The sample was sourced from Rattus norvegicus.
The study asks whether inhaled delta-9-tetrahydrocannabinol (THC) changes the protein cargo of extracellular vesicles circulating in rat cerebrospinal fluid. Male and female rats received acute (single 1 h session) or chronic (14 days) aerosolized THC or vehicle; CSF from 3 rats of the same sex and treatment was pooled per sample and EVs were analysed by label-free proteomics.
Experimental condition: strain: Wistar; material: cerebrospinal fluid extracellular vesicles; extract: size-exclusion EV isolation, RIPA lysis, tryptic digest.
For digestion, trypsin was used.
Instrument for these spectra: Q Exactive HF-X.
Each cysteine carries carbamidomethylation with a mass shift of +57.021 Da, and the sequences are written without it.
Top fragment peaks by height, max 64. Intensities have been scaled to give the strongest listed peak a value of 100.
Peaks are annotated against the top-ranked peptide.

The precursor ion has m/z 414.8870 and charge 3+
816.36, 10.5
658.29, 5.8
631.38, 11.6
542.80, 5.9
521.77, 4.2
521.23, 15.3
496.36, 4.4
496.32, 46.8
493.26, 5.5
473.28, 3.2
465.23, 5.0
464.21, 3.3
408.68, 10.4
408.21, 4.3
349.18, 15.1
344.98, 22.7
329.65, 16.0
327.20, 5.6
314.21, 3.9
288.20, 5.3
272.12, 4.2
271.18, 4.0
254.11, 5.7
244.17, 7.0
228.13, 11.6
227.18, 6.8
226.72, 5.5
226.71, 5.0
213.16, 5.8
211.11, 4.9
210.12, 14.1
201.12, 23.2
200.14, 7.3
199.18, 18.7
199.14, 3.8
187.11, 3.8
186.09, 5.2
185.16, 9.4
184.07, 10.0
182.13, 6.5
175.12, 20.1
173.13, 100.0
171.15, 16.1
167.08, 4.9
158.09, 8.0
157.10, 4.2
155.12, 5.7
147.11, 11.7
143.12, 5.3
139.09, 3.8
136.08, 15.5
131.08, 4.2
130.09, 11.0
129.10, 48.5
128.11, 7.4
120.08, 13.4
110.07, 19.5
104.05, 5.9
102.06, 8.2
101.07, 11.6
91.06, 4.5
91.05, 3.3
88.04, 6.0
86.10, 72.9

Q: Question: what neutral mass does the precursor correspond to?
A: First m/z − 1.00728, then × 3: 1241.639 Da.

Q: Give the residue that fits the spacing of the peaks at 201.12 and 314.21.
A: Spacing 113.09 -> leucine or isoleucine (L/I), residue mass 113.08.

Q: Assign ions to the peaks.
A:
m/z 175.12: y1
m/z 349.18: y3
m/z 464.21: y4
m/z 521.23: y5
m/z 658.29: y6
m/z 329.65: y6++
m/z 816.36: y8
m/z 408.68: y8++
m/z 465.23: y9++
m/z 521.77: y10++
m/z 201.12: b2
m/z 314.21: b3
m/z 158.09: y1-NH3
m/z 173.13: a2
m/z 185.16: internal VL-CO
m/z 199.18: internal LI-CO
m/z 213.16: internal VL
m/z 227.18: internal LI
m/z 86.10: immonium L/I
m/z 110.07: immonium H

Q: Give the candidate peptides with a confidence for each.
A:
#1 TVLISAHGN[Deamidated]SSR | 0.99

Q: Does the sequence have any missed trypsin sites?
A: Zero missed sites.

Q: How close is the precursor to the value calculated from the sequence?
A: theoretical_mz=414.8861; error=+2.2 ppm.